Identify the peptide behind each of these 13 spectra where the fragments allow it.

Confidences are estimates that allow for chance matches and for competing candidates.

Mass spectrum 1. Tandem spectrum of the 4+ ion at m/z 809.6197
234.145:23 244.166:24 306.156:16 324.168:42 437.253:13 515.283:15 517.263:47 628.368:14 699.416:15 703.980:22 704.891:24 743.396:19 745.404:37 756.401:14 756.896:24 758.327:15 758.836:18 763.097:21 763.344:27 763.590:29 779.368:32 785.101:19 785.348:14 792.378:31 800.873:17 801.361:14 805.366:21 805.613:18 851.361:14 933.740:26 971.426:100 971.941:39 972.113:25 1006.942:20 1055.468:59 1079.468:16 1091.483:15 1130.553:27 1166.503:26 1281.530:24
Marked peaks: y_2 +SK (234.145) | y_5 +PGE (517.263) | y_10 (1079.468) | y_11 +S (1166.503) | y_12 +D (1281.530) | y_14²⁺ +PH (758.327) | y_26³⁺ (933.740) | y_27³⁺ +I (971.426) | y_28⁴⁺ +H (763.097) | b_3 +VSH (324.168) | b_4 +I (437.253) | b_7 +TFA (756.401) | b_3-H2O (306.156) | precursor-NH3⁴⁺ (805.366) | y_14²⁺ M+1 (758.836) | y_28⁴⁺ M+1 (763.344) | y_28⁴⁺ M+2 (763.590) | precursor-NH3⁴⁺ M+1 (805.613)
Proposed sequence: VSHITFAHEVGHNFGSPHDSGTEC(+71.04)TPGESK
P(correct): 0.90
Calculated monoisotopic mass: 3234.4425 Da
Error: +2.2 ppm
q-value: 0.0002
Order not fixed by the main ion series: V1-S2, T5-A7, H8-S16, P17-H18, G21-T25, P26-E28, S29-K30

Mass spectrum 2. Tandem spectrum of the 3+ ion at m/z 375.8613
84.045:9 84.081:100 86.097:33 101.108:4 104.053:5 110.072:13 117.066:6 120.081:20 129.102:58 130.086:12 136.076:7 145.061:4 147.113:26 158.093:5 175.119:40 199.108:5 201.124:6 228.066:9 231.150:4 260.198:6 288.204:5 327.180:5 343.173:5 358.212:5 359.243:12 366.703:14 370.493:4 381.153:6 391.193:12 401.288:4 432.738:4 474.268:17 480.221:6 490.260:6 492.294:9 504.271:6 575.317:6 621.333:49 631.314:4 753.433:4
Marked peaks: y_1 +R (175.119) | y_3 +SE (391.193) | y_5 +AL (575.317) | b_3 +DHQ (381.153) | b_4 +V (480.221) | y_1-NH3 (158.093) | imm. E-H2O (84.045) | imm. L/I (86.097) | imm. H (110.072)
Proposed sequence: DHQVAALSER
P(correct): 0.99
Calculated monoisotopic mass: 1124.5574 Da
Error: +4.1 ppm
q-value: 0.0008
Order not fixed by the main ion series: D1-Q3, A6-L7, S8-E9

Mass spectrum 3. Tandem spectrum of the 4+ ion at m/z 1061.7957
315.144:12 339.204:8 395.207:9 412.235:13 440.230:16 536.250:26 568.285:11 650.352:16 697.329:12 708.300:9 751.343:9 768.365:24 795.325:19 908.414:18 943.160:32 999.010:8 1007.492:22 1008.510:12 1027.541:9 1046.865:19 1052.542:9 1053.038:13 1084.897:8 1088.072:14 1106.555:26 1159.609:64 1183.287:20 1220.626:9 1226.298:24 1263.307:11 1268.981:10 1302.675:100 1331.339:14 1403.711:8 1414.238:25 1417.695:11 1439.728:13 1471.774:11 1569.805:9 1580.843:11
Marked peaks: y_5 (536.250) | y_7 +GD (708.300) | y_8 +S (795.325) | y_9 +I (908.414) | y_10 +V (1007.492) | y_14 (1439.728) | y_26²⁺ (1414.238) | y_26³⁺ (943.160) | y_32³⁺ (1159.609) | y_33³⁺ +A (1183.287) | y_34³⁺ +E (1226.298) | y_35³⁺ +Q (1268.981) | b_4 (440.230) | b_5 +Q (568.285) | b_6 +E (697.329) | b_7 +A (768.365) | b_10 +PQL (1106.555) | b_12 +PV (1302.675) | b_13 +D (1417.695) | b_26²⁺ (1471.774) | b_28²⁺ +PV (1569.805) | b_28³⁺ (1046.865) | b_7-NH3 (751.343) | a_4 (412.235) | int(WQ) (315.144) | int(PQL) (339.204) | int(PQLPVD) (650.352)
Proposed sequence: GPVWQEAPQLPVDPHRDTILNAIEQHPVVVISGDTGC(+71.04)GK
P(correct): 0.90
Calculated monoisotopic mass: 4243.1484 Da
Error: +1.2 ppm
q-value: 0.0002
Order not fixed by the main ion series: G1-W4, P8-L10, P11-V12, P14-Q25, P27-V28, G33-D34, T35-K39

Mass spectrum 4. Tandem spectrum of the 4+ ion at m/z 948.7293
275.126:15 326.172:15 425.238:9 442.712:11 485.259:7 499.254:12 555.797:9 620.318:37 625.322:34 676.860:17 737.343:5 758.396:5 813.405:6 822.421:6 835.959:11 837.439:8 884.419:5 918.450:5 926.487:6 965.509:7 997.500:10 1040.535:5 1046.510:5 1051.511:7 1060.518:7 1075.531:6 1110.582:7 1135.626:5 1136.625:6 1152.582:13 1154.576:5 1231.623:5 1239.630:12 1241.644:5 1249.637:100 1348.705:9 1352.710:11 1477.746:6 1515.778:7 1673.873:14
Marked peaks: y_7 (813.405) | y_8 +L (926.487) | y_10 +PE (1152.582) | y_11 +P (1249.637) | y_11²⁺ (625.322) | y_12 +V (1348.705) | y_13 +E (1477.746) | y_15 +PV (1673.873) | y_15²⁺ (837.439) | b_2 +HH (275.126) | b_4 +PL (485.259) | b_6 +HD (737.343) | b_7 +F (884.419) | b_7²⁺ (442.712) | b_8 +I (997.500) | b_8²⁺ (499.254) | b_9 +L (1110.582) | b_9²⁺ (555.797) | b_10 +E (1239.630) | b_10²⁺ (620.318) | b_11 +L (1352.710) | b_11²⁺ (676.860) | b_12 +Y (1515.778) | b_12²⁺ (758.396) | b_13²⁺ +Q (822.421) | y_11-H2O (1231.623) | b_18-NH3²⁺ (1051.511) | int(EPV) (326.172) | int(PVEV) (425.238)
Proposed sequence: HHPLHDFILELYQTGSTEPVEVPPELC(+71.04)HGIQGK
P(correct): 0.99
Calculated monoisotopic mass: 3790.8777 Da
Error: +2.7 ppm
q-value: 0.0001
Order not fixed by the main ion series: P3-L4, H5-D6, T14-E18, P19-V20, P24-E25, C27-K33

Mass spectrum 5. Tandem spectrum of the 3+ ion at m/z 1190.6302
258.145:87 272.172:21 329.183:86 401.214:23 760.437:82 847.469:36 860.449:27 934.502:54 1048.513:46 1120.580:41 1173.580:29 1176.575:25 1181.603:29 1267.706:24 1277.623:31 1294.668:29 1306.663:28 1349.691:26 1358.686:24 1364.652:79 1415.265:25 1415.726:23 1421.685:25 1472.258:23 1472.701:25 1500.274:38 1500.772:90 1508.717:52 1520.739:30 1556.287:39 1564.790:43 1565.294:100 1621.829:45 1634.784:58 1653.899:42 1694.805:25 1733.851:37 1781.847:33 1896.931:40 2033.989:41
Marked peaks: y_7 (860.449) | y_9 +GM (1048.513) | y_10 +Q (1176.575) | y_11 +T (1277.623) | y_12 +S (1364.652) | y_14 +GV (1520.739) | y_15 +N (1634.784) | y_16 +V (1733.851) | y_17 +Y (1896.931) | y_18 +H (2033.989) | y_27²⁺ (1500.274) | y_28²⁺ +E (1564.790) | b_3 +SVA (258.145) | b_4 +A (329.183) | y_24-NH3²⁺ (1349.691) | y_28-NH3²⁺ (1556.287) | y_27²⁺ M+1 (1500.772) | y_28²⁺ M+1 (1565.294)
Proposed sequence: SVAAIEGNLQLLDVIHYVNGVSTQGMTLEEVNR
P(correct): 0.90
Calculated monoisotopic mass: 3568.8195 Da
Error: +13.8 ppm
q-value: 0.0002
Order not fixed by the main ion series: S1-A3, G7-I15, G20-V21, G25-M26, T27-R33

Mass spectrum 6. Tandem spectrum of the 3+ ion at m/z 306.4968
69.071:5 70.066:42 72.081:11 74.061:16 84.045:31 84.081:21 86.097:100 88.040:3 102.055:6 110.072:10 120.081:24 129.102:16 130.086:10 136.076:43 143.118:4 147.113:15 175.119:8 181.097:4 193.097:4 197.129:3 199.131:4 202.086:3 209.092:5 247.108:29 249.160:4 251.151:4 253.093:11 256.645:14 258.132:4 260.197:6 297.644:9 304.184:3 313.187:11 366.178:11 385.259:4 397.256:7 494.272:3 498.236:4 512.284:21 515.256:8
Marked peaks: y_1 +K (147.113) | y_1²⁺ (74.061) | y_2 +L (260.197) | y_3 +H (397.256) | y_3²⁺ (199.131) | y_4 +D (512.284) | y_4²⁺ (256.645) | y_5²⁺ +I (313.187) | y_1-H2O (129.102) | y_1-NH3 (130.086) | y_4-H2O (494.272) | y_5-H2O²⁺ (304.184) | a_1 (102.055) | int(HL) (251.151) | int(DH) (253.093) | int(IDH) (366.178) | imm. E-H2O (84.045) | imm. K-NH3 (84.081) | imm. L/I (86.097) | imm. D (88.040) | imm. H (110.072) | imm. Y (136.076)
Proposed sequence: EYIDHLK
P(correct): 0.99
Calculated monoisotopic mass: 916.4654 Da
Error: +3.4 ppm
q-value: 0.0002
Order not fixed by the main ion series: E1-Y2

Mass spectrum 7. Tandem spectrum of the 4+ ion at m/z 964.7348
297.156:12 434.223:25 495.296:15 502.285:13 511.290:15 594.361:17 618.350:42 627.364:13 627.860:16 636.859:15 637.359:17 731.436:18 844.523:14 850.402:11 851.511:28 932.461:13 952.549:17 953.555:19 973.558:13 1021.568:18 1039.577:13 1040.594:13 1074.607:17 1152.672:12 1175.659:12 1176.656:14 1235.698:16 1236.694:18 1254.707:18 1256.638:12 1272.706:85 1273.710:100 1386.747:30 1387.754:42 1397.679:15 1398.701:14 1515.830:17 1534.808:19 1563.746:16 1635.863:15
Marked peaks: y_4 (434.223) | y_8 (850.402) | y_14 (1563.746) | b_11 (1256.638)
Proposed sequence: IISLDPSDC(+71.04)LQPLSMQALPAQPESLC(+71.04)IVEMGGTEK
P(correct): 0.60
Lower-ranked matches: none of these, 0.40

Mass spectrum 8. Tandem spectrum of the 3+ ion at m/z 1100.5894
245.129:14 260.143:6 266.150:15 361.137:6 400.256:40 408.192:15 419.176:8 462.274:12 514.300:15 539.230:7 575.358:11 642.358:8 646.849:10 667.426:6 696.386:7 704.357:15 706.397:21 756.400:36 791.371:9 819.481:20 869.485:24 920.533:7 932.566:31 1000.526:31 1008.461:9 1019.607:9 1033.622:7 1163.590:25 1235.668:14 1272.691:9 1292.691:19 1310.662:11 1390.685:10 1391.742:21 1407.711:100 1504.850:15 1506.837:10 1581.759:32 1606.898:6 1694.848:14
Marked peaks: y_4 (400.256) | y_5 +N (514.300) | y_6 +Q (642.358) | y_7 +N (756.400) | y_8 +I (869.485) | y_9 +M (1000.526) | y_10 +Y (1163.590) | y_11 +F (1310.662) | y_12 +P (1407.711) | y_12²⁺ (704.357) | y_13 +C(+71.04) (1581.759) | y_14 +L (1694.848) | b_9 (920.533) | b_10 +L (1033.622) | b_15 (1506.837) | y_12-NH3 (1390.685) | b_5-H2O (462.274) | int(PF) (245.129) | int(PPA) (266.150) | int(STDG) (361.137) | int(PFY) (408.192) | int(C(+71.04)PF) (419.176) | int(PFYM) (539.230) | int(PPAPVL) (575.358) | int(PVLMLL) (667.426)
Proposed sequence: TLPPAPVLMLLSTDGVLC(+71.04)PFYMINQNPGVK
P(correct): 0.90
Calculated monoisotopic mass: 3298.7168 Da
Error: +9.0 ppm
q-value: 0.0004
Order not fixed by the main ion series: T1-M9, L11-G15, P27-K30

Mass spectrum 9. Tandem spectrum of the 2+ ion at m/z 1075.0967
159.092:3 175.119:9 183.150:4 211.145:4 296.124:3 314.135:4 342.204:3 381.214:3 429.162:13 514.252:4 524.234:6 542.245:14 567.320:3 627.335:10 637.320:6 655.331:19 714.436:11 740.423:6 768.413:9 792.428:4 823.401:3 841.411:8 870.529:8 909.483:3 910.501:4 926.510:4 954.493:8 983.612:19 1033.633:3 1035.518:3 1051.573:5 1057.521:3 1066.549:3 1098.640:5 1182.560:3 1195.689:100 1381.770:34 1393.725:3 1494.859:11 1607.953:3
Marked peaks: y_1 +R (175.119) | y_6 (714.436) | y_8 +GV (870.529) | y_9 +I (983.612) | y_10 +D (1098.640) | y_11 +P (1195.689) | y_12 +W (1381.770) | y_13 +L (1494.859) | y_14 +L (1607.953) | y_16²⁺ +ED (926.510) | b_2 +LP (211.145) | b_5 +SED (542.245) | b_6 +L (655.331) | b_7 +L (768.413) | b_8 +W (954.493) | b_5-H2O (524.234) | b_6-H2O (637.320) | a_2 (183.150) | a_5 (514.252) | a_6 (627.335) | a_7 (740.423) | int(PSE-H2O) (296.124) | int(PSE) (314.135) | int(DLL) (342.204) | int(PSED) (429.162) | imm. W (159.092)
Proposed sequence: LPSEDLLWPDIGVPIMVVR
P(correct): 0.99
Calculated monoisotopic mass: 2148.1653 Da
Error: +6.3 ppm
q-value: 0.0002
Order not fixed by the main ion series: L1-P2, E4-D5, G12-V13, P14-V18

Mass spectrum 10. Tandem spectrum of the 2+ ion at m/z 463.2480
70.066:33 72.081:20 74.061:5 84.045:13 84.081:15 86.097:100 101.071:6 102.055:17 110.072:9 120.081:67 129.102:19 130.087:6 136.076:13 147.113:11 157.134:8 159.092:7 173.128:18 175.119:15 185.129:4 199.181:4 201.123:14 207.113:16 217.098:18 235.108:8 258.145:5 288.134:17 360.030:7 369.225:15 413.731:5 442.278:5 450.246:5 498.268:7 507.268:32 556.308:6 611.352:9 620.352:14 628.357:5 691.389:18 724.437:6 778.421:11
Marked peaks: y_1 +R (175.119) | y_4 +FGA (450.246) | y_5 +G (507.268) | y_6 +L (620.352) | y_7 +A (691.389) | y_8 +S (778.421) | b_2 +FS (235.108) | b_2-H2O (217.098) | b_3-H2O (288.134) | a_2 (207.113) | int(AL-CO) (157.134) | int(AL) (185.129) | imm. L/I (86.097) | imm. F (120.081)
Proposed sequence: FSALGFGAR
P(correct): 0.99
Calculated monoisotopic mass: 924.4818 Da
Error: -0.3 ppm
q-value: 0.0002
Order not fixed by the main ion series: F6-A8

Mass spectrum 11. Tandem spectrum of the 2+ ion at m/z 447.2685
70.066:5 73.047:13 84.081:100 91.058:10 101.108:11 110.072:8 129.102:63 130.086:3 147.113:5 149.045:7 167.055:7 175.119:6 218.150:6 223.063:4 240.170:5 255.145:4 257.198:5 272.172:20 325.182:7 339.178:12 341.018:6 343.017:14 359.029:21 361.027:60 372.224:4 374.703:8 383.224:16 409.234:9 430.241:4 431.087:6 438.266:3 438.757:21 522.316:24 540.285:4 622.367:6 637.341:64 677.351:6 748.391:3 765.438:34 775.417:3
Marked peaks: y_1 +R (175.119) | y_2 +P (272.172) | y_3 +H (409.234) | y_4 +L (522.316) | y_5 +D (637.341) | y_6 +K (765.438) | y_6²⁺ (383.224) | b_2 +KK (257.198) | b_3 +D (372.224) | b_5 +LH (622.367) | y_2-NH3 (255.145) | b_2-NH3 (240.170) | a_1 (101.108) | precursor-H2O²⁺ (438.266) | precursor-NH3²⁺ (438.757) | imm. P (70.066) | imm. K-NH3 (84.081) | imm. H (110.072)
Proposed sequence: KKDLHPR
P(correct): 0.99
Calculated monoisotopic mass: 892.5243 Da
Error: -2.1 ppm
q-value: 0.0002
Order not fixed by the main ion series: none

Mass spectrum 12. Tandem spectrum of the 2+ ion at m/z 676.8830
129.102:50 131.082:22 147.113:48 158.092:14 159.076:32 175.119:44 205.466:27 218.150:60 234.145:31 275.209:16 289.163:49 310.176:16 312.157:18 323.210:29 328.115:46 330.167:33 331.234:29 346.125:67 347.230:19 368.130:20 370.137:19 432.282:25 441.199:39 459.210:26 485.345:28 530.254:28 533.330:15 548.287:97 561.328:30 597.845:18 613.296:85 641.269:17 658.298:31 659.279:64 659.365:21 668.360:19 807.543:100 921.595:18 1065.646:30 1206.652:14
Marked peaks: y_1 +K (147.113) | y_2 +K (275.209) | y_4 +PL (485.345) | y_7 +PPK (807.543) | y_8 +N (921.595) | y_10 +GS (1065.646) | y_10²⁺ (533.330) | y_11²⁺ +E (597.845) | b_2 +SA (159.076) | b_12 (1206.652) | y_1-H2O (129.102) | a_2 (131.082) | precursor-NH3²⁺ (668.360) | int(PPK) (323.210)
Proposed sequence: SAEGSNPPKPLKK
P(correct): 0.99
Calculated monoisotopic mass: 1351.7460 Da
Error: +4.1 ppm
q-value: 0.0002
Order not fixed by the main ion series: S1-A2, G4-S5, P7-K9, P10-L11

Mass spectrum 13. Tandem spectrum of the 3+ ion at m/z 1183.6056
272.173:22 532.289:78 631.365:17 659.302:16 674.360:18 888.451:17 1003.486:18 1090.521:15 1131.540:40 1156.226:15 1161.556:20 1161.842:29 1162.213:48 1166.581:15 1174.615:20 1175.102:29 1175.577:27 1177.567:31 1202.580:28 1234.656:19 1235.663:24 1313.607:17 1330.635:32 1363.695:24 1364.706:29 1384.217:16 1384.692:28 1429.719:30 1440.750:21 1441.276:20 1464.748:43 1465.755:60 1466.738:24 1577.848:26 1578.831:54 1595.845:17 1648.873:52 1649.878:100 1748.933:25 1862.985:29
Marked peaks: y_4 (532.289) | y_6 +AA (674.360) | y_8 +VD (888.451) | y_9 +D (1003.486) | y_11 +GA (1131.540) | y_12 +A (1202.580) | y_13 +Q (1330.635) | y_14 +V (1429.719) | y_27²⁺ (1384.217) | y_28²⁺ +L (1440.750) | y_13-NH3 (1313.607) | b_29-H2O²⁺ (1464.748)
Proposed sequence: GNTPLWLASNGGHFDVVQLLVQAGADVDAADNRK
P(correct): 0.90
Calculated monoisotopic mass: 3547.7808 Da
Error: +4.0 ppm
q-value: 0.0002
Order not fixed by the main ion series: G1-W6, A8-L20, G24-A25, V27-D28, D31-K34

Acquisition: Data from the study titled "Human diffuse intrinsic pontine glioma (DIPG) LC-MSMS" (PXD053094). The analysed material came from Homo sapiens. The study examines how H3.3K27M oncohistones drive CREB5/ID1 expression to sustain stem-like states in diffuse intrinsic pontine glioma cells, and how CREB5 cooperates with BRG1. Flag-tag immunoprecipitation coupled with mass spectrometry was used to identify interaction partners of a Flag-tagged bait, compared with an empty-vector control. Sample conditions: material: anti-Flag immunoprecipitate from whole-cell lysate; extract: Flag affinity pull-down, SDS-PAGE gel bands. Digestion enzyme: trypsin. Instrument: Q Exactive HF, HCD.